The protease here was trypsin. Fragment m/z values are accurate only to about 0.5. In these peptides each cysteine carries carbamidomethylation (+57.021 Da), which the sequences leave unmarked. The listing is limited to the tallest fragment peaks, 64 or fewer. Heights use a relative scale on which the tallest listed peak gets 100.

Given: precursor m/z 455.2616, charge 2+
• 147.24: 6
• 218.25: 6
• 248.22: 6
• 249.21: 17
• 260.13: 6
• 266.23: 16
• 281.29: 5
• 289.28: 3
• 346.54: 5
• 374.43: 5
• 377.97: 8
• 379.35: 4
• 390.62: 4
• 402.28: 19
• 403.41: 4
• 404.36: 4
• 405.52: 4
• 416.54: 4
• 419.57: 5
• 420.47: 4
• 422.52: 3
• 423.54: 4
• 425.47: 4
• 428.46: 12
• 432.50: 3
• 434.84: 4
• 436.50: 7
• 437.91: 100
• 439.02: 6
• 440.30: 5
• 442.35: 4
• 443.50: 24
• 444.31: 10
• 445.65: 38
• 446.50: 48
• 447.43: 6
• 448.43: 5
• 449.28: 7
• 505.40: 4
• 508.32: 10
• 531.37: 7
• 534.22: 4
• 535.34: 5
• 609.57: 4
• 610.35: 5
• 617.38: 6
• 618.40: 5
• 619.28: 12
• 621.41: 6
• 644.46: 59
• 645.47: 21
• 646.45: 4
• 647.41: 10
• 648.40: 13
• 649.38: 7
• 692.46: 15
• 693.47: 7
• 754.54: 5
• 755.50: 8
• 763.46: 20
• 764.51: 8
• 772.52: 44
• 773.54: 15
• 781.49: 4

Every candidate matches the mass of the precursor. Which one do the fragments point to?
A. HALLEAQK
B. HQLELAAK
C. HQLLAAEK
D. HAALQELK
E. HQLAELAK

Candidate B: HQLELAAK.

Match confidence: confident
Interpreted peaks: y1 (147.24), y2 (218.25), b2-H2O (248.22), b2-NH3 (249.21), b2 (266.23), y3 (289.28), b3 (379.35), y4 (402.28), y4 isotope (403.41), prec-H2O++ (446.50), b4 (508.32), y5 (531.37), b5 (621.41), y6 (644.46), y6 isotope (645.47), b6 (692.46), b6 isotope (693.47), y7-H2O (754.54), y7-NH3 (755.50), b7 (763.46), b7 isotope (764.51), y7 (772.52), y7 isotope (773.54)